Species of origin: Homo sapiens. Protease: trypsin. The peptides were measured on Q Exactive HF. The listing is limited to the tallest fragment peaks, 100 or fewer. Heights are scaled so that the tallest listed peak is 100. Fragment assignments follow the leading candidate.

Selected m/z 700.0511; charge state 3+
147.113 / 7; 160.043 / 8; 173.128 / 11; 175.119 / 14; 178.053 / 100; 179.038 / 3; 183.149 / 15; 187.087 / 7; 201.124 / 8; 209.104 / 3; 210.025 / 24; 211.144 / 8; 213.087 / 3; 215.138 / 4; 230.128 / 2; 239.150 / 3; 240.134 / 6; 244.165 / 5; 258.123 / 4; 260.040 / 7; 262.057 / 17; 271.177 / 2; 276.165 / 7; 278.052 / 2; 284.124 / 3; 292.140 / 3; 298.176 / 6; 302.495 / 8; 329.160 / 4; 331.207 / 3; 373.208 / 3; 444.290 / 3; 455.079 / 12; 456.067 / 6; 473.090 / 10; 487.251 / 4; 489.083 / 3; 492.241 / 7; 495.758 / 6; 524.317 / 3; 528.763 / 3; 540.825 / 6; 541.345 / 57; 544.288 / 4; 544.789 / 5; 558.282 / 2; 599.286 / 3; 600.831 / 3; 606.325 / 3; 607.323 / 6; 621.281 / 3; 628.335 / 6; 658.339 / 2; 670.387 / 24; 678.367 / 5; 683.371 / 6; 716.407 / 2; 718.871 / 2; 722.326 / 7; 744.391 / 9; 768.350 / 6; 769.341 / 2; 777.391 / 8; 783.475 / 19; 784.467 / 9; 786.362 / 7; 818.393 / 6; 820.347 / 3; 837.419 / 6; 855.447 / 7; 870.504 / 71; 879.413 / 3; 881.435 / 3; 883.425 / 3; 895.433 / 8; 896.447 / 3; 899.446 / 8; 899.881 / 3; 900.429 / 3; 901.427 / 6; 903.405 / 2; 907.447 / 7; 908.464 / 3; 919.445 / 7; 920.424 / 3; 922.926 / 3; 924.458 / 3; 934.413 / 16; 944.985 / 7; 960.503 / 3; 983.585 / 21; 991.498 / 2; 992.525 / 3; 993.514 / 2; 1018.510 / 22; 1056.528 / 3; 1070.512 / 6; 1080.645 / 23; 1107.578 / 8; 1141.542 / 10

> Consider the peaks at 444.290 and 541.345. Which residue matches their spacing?
Measured gap 97.055 versus residue mass 97.053: a match to proline (P).

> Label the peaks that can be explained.
* 175.12 = y1 +R
* 331.21 = y3 +GV
* 444.29 = y4 +I
* 541.35 = y5 +P
* 271.18 = y5++
* 670.39 = y6 +E
* 783.48 = y7 +I
* 870.50 = y8 +S
* 983.59 = y9 +L
* 1080.65 = y10 +P
* 540.83 = y10++
* 201.12 = b2 +VT
* 599.29 = b5 +FHN
* 855.45 = b8 +KGA
* 1018.51 = b9 +Y
* 558.28 = b10++ +P
* 658.34 = b12++ +LS
* 524.32 = y5-NH3
* 173.13 = a2
* 298.18 = int PLS

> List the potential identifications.
1) VTFHNKGAYPLSIEPIGVR (99%)

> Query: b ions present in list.
b2, b5, b8, b9, b10 and b12.

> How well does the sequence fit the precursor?
Since the calculated m/z is 700.0530, the error works out to -2.7 ppm.

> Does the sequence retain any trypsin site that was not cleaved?
The number of missed sites is 1: after K6.

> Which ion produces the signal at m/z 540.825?
m/z 540.825 represents y10++, namely the last 10 residues (PLSIEPIGVR), charge 2+.